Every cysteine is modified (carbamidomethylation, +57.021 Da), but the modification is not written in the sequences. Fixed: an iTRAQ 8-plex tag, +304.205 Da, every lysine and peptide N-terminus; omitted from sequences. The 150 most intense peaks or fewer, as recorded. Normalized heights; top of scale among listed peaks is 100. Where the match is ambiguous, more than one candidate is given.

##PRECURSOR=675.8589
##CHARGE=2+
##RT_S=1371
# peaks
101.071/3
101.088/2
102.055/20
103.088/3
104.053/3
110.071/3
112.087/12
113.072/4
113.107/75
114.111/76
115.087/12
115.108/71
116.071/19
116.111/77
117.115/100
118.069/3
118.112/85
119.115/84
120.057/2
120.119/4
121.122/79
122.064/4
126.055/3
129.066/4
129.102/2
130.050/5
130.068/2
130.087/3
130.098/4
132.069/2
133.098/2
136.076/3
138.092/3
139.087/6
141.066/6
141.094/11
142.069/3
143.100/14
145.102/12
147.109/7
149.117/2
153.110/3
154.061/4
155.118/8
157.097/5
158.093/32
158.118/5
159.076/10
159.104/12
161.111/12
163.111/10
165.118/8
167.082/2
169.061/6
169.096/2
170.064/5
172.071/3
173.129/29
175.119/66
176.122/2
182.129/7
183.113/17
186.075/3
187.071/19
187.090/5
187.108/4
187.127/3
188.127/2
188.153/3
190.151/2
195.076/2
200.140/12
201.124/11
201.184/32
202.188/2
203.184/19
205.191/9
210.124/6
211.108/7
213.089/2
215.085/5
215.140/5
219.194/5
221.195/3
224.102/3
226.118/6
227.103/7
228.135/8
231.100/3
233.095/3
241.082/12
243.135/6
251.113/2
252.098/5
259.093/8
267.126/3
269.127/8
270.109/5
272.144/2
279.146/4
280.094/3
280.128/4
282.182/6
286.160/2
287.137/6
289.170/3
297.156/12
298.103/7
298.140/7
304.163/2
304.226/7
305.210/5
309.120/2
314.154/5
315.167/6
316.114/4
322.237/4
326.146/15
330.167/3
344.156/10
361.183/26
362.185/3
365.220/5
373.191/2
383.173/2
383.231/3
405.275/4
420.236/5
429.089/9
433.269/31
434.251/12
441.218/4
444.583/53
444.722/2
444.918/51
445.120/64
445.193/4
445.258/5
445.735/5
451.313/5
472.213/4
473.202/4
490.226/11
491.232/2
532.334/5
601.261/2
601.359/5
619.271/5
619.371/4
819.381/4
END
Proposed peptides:
* QVSIEEGER (0.99)
Modifications: only the fixed ones; Precursor error: -4.5 ppm; Stretches of unproven order: none
Interpreted peaks: 101.071 imm. Q, 102.055 imm. E, 112.087 imm. R-NH3, 113.107 tag reporter, 114.111 tag reporter, 115.108 tag reporter, 116.111 tag reporter, 117.115 tag reporter, 118.112 tag reporter, 119.115 tag reporter, 120.119 tag reporter, 121.122 tag reporter, 158.093 y1-NH3, 175.119 y1, 176.122 y1 isotope, 287.137 y2-NH3, 298.103 internal EEG-H2O, 304.163 y2, 305.210 intact tag, 316.114 internal EEG, 330.167 internal SIE, 344.156 y3-NH3, 361.183 y3, 362.185 y3 isotope, 405.275 a1, 433.269 b1, 472.213 y4-H2O, 473.202 y4-NH3, 490.226 y4, 491.232 y4 isotope, 532.334 b2, 601.261 y5-H2O, 601.359 b3-H2O, 619.271 y5, 619.371 b3, 819.381 y7

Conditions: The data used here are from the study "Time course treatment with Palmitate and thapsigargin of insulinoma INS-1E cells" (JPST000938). The sample derives from Rattus rattus. Sample conditions: material: INS-1E insulinoma cells; strain: INS-1E. Enzyme used for proteolysis: trypsin. Fragmentation by HCD; spectra measured on LTQ Orbitrap Velos.